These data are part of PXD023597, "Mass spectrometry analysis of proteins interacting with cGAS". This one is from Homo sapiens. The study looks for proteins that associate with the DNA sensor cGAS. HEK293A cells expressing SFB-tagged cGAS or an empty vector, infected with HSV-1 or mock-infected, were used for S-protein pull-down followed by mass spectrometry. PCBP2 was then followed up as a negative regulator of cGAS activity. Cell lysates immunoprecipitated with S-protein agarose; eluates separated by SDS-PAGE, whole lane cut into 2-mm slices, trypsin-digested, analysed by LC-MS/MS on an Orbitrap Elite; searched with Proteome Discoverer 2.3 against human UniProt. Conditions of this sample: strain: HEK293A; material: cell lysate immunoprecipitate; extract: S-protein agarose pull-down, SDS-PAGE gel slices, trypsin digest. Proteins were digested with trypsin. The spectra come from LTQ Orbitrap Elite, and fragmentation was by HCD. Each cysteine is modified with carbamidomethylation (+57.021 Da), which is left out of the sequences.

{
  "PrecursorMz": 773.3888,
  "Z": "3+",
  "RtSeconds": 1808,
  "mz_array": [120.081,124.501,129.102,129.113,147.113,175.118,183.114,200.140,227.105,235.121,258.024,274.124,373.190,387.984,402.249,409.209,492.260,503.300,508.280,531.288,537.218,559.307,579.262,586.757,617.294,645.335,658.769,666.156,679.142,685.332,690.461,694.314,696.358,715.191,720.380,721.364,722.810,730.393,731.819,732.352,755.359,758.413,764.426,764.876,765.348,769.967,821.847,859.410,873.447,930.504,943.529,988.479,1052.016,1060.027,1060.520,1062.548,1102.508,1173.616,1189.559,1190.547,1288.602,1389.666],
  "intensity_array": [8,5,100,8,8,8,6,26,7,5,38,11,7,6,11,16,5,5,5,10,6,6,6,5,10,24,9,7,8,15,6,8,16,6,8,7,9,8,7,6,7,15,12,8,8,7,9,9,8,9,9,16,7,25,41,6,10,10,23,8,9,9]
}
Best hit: AKPDFKELTVSNN(+0.98)DINEAGVR (0.90); or AKPDFKELTVSN(+0.98)NDINEAGVR (0.05)
The fragments leave the site open.
Modified residues: deamidation on N13 | Elemental formula: C99H160N28O36 | Theoretical neutral mass: 2317.1550 Da | Error: -4.5 ppm | Share of listed intensity explained: 37% | Source protein: Ribonuclease inhibitor (RNH1, P13489) | Taxon: Homo sapiens | Observed mass: 2317.145 Da
Annotation under the best match: {"1060.520": "y19++ iso1", "200.140": "b2", "1060.027": "y19++", "645.335": "y6", "1189.559": "y11", "988.479": "y9", "758.413": "y7", "402.249": "y4", "617.294": "internal-PDFKE", "1102.508": "y10", "531.288": "y5", "1288.602": "y12", "1389.666": "y13", "129.113": "imm R", "175.118": "y1", "120.081": "imm F", "873.447": "y8", "183.114": "b2-NH3", "586.757": "y11-NH3++"}